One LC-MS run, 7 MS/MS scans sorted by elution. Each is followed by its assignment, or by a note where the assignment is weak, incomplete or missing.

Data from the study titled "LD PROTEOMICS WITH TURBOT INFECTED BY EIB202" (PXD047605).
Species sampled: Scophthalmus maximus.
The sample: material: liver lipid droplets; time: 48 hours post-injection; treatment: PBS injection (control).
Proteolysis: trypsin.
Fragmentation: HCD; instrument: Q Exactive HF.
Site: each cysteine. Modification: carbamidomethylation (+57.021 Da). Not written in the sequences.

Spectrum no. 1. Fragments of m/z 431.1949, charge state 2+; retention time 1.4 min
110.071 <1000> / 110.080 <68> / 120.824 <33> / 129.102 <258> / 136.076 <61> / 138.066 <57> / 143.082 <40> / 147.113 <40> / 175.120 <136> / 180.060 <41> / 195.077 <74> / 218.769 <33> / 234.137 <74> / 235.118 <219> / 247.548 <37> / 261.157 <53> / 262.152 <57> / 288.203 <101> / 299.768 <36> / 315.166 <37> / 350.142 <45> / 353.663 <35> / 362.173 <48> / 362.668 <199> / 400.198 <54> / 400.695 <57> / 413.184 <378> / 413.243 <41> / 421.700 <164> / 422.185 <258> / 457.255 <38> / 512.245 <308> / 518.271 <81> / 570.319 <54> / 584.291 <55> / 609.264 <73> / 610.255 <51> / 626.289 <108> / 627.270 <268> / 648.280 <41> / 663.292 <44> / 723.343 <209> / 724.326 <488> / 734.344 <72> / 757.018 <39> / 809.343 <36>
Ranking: unassigned

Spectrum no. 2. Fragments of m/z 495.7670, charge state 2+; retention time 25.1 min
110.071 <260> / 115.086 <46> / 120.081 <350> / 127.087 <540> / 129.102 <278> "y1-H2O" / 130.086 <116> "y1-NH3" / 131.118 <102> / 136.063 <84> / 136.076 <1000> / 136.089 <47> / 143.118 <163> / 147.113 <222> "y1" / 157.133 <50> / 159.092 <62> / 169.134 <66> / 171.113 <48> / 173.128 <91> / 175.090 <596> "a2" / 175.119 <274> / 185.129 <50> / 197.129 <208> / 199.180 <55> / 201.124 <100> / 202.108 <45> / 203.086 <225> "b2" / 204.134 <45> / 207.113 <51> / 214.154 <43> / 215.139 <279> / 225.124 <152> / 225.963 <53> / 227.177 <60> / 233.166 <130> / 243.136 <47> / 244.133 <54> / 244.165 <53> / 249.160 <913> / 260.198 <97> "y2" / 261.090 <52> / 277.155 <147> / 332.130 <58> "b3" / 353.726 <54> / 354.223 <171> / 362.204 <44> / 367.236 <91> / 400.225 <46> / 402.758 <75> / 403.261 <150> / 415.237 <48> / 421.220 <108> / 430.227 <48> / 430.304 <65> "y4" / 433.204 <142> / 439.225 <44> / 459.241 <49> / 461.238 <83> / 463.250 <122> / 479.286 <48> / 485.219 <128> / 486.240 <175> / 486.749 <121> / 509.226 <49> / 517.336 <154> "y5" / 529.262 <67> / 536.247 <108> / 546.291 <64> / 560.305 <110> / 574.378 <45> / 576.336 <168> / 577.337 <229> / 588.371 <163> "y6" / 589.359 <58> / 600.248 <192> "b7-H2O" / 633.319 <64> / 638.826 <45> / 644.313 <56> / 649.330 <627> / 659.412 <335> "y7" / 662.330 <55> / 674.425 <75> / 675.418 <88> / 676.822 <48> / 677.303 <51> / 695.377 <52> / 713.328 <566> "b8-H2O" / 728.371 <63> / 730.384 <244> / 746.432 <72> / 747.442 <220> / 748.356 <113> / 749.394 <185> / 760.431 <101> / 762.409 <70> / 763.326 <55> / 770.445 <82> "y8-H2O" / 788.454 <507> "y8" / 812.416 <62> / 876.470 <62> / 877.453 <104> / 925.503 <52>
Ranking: {"AMEAASGLLK": "near certain, 98%"}
Modifications: none; Precursor error: -2.1 ppm; Share of listed intensity explained: 25%; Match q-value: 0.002; Residues whose order the peaks leave open: A1-M2, G7-L8

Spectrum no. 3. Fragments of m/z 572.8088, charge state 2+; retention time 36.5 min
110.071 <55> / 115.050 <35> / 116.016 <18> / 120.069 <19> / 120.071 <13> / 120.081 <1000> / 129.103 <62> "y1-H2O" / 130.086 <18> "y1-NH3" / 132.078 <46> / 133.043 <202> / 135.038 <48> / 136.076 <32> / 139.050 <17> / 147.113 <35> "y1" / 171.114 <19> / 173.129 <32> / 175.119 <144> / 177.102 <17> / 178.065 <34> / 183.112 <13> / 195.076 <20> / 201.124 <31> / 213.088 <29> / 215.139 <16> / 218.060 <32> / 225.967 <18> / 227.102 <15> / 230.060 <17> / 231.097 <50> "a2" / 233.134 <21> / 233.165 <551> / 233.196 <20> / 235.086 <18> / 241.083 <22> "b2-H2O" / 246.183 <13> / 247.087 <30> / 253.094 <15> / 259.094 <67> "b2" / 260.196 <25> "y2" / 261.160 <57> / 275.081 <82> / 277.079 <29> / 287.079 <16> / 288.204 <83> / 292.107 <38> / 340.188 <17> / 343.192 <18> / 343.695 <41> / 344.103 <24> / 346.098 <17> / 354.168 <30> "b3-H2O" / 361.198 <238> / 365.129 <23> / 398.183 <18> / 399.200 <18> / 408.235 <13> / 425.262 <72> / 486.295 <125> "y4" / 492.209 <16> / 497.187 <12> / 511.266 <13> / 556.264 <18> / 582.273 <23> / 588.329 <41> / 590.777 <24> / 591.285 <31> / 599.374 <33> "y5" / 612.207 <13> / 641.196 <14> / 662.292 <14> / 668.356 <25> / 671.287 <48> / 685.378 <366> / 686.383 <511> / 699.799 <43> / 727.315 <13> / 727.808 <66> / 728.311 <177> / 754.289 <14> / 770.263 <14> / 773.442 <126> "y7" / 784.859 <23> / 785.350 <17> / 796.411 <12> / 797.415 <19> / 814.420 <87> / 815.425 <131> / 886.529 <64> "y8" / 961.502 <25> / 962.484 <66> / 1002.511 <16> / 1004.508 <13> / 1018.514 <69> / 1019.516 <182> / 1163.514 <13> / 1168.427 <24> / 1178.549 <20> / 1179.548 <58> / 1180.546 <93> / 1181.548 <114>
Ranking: {"EELSSLPELK": "very likely, 85%"}
Modifications: none; Precursor error: +0.6 ppm; Share of listed intensity explained: 10%; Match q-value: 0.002; Residues whose order the peaks leave open: P7-E8
Further peaks fit a co-eluting peptide: FIGGCCGFEPYHIR/3 at m/z 571.59, with 175.119 [y1] | 261.160 [b2] | 288.204 [y2] | 425.262 [y3] | 588.329 [y4] | 685.378 [y5] | 814.420 [y6] | 1018.514 [y8] | 1178.549 [y9]

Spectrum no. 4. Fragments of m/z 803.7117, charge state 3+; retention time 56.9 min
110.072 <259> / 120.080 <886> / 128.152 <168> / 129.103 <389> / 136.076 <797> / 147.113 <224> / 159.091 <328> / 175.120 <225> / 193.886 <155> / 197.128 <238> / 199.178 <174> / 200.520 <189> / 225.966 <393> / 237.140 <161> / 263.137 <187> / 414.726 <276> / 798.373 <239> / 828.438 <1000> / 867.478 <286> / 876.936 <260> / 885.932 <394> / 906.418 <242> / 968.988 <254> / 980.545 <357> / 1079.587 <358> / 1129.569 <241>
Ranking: no reliable match

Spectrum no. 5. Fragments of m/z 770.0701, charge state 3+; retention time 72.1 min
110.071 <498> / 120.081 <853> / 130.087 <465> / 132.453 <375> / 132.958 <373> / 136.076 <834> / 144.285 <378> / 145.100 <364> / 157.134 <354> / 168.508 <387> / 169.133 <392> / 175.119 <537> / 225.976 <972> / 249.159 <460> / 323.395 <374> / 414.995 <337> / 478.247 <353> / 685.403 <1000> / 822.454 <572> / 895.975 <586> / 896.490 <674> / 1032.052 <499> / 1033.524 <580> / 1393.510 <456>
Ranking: no confident match

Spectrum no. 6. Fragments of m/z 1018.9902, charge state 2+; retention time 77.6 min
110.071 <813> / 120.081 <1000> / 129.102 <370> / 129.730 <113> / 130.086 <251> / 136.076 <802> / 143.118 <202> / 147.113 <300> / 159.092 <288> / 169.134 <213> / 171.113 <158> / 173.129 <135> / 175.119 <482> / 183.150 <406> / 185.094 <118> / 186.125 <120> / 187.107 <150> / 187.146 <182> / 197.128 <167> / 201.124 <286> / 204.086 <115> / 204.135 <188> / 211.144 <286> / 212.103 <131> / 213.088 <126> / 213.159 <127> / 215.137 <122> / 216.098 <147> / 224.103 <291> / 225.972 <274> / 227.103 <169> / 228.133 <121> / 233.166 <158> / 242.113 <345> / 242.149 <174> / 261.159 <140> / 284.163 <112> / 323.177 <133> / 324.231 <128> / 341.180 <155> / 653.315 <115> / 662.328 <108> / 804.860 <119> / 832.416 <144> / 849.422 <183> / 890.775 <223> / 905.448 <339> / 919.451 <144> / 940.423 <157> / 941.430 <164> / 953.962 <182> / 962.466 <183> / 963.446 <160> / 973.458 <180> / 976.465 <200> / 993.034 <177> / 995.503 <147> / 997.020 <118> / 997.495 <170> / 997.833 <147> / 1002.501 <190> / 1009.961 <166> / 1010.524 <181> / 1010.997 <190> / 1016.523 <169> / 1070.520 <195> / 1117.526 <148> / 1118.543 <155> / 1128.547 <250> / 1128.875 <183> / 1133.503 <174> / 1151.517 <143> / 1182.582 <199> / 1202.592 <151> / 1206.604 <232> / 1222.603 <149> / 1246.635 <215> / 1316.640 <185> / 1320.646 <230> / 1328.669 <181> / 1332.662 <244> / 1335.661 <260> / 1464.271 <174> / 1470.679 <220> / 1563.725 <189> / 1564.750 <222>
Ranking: no reliable match

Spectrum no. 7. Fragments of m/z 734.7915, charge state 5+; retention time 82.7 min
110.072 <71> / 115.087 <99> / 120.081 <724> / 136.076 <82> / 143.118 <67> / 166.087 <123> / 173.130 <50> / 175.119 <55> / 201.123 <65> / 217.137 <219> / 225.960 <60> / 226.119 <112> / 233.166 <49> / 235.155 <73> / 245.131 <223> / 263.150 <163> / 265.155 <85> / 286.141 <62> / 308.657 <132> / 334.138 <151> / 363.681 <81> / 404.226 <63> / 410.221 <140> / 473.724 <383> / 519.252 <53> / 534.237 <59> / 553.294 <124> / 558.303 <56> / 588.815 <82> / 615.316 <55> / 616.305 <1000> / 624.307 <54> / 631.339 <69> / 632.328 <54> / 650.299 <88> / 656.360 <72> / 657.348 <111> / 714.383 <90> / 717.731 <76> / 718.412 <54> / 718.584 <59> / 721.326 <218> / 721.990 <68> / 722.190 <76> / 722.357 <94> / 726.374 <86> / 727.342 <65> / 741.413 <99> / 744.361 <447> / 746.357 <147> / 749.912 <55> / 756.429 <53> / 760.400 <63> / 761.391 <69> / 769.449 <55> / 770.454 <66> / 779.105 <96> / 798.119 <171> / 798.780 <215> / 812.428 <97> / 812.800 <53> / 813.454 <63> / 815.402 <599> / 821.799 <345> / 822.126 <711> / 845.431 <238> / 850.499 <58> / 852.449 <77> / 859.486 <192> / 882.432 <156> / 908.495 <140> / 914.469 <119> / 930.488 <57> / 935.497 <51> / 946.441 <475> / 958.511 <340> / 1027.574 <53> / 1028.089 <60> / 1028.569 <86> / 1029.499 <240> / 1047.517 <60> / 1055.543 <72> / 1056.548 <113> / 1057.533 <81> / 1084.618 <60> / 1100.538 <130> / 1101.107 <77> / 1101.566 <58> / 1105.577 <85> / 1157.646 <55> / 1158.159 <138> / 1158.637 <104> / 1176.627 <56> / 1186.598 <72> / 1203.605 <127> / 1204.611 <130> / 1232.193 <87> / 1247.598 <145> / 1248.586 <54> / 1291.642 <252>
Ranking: unknown
A peptide near this m/z would explain some peaks: MLVGMVDVIFADVAQPDQTR/3 at m/z 735.71, with 175.119 [y1] | 245.131 [b2] | 404.226 [y3] | 519.252 [y4] | 616.305 [y5] | 744.361 [y6] | 746.357 [b7] | 815.402 [y7] | 845.431 [b8] | 914.469 [y8] | 958.511 [b9] | 1029.499 [y9] | 1100.538 [y10] | 1105.577 [b10] | 1247.598 [y11] | 1291.642 [b12]